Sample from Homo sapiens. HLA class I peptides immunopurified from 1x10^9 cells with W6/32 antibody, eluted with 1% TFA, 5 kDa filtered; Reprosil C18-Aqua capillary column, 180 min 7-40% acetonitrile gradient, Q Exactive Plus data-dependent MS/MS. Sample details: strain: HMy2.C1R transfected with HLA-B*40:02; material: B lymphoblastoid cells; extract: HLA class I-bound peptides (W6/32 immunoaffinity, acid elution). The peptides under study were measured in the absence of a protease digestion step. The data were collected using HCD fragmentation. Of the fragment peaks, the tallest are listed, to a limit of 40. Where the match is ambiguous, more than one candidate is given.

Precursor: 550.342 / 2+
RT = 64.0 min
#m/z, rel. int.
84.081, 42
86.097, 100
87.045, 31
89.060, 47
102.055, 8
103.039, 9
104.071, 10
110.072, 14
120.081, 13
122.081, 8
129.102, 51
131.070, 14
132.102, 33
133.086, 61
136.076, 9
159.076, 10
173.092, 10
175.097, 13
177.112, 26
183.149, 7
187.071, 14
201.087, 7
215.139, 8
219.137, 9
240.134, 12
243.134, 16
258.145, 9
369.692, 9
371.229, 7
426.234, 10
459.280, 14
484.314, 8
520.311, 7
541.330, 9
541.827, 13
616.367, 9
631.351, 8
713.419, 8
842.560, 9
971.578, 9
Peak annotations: immonium K-NH3 (84.081) | immonium L/I (86.097) | immonium E (102.055) | y1 (132.102) | b2-H2O (240.134) | y2-NH3 (243.134) | b2 (258.145) | b3 (371.229) | y4-NH3 (484.314) | parent-H2O++ (541.330) | parent-NH3++ (541.827) | y8 (971.578)
Plausible peptides: {"KEIDLLKQL": 0.90}
Molecular formula: C50H90N12O15
Taxon: Homo sapiens
Precursor neutral mass: 1098.669 Da